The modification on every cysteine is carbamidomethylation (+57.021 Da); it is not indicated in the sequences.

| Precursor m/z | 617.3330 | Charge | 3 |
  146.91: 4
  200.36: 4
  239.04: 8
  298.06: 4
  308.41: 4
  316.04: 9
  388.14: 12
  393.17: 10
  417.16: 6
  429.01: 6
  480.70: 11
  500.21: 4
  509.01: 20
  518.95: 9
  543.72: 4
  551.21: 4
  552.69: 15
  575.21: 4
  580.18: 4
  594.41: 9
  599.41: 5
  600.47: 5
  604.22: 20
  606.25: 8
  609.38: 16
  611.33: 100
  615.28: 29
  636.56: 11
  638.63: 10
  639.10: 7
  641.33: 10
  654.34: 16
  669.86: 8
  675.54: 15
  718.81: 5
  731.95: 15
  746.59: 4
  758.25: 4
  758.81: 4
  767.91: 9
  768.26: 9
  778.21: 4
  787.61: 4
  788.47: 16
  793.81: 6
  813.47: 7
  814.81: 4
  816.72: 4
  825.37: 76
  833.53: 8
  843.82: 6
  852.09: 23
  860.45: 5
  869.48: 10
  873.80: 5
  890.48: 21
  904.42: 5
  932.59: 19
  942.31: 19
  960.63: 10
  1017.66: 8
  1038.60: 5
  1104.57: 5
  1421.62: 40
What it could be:
  LSDIDRLFGSMNLLQK: 99%
Mods: none; Share of listed intensity explained: 65%; Bond coverage: 13 of 15; Taxon: Desulfobacula toluolica; Observed mass: 1848.977 Da
Identified fragments: 146.91 = y1 | 388.14 = y3 | 615.28 = y5 | 308.41 = y5++ | 833.53 = y7 | 417.16 = y7++ | 890.48 = y8 | 518.95 = y9++ | 654.34 = y11++ | 1421.62 = y12 | 767.91 = y13++ | 825.37 = y14++ | 316.04 = b3 | 429.01 = b4 | 813.47 = b7 | 960.63 = b8 | 480.70 = b8++ | 1017.66 = b9 | 509.01 = b9++ | 1104.57 = b10 | 552.69 = b10++ | 675.54 = b12++ | 731.95 = b13++ | 788.47 = b14++ | 758.81 = y13-H2O++ | 298.06 = b3-H2O | 500.21 = b9-H2O++ | 543.72 = b10-H2O++ | 609.38 = b11-H2O++ | 611.33 = precursor-H2O+++

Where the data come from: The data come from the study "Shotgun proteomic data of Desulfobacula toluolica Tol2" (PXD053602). The origin of the sample is Desulfobacula toluolica Tol2. Experimental condition: strain: Tol2; material: cells. The proteins underwent trypsin digestion. The spectra were recorded on Bruker Daltonics amaZon series. Fragment m/z values are accurate only to about 0.5.